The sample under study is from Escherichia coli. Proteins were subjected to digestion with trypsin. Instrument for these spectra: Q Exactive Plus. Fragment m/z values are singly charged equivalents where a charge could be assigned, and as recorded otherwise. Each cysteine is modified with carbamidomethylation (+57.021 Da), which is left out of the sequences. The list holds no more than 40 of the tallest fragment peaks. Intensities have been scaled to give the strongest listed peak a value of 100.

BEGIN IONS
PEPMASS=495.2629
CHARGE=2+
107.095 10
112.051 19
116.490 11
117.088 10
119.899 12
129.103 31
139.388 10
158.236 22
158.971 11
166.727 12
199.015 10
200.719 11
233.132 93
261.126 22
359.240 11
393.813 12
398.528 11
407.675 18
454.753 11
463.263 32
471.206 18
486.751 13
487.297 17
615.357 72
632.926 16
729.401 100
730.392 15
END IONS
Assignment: M(+15.99)LNQQLAR
How sure: high, 99%
PTMs: oxidation on M1
Chemical formula: C40H72N14O13S
Calculated monoisotopic mass: 988.5124 Da
Precursor error: -1.2 ppm
Taxon: Escherichia coli
Residues the ladder does not order: M1-L2, L6-R8
Ion assignments: 729.401 -> y6, 233.132 -> a2, 615.357 -> y5, 463.263 -> precursor-64^2, 261.126 -> b2, 487.297 -> y4, 486.751 -> precursor-17^2, 359.240 -> y3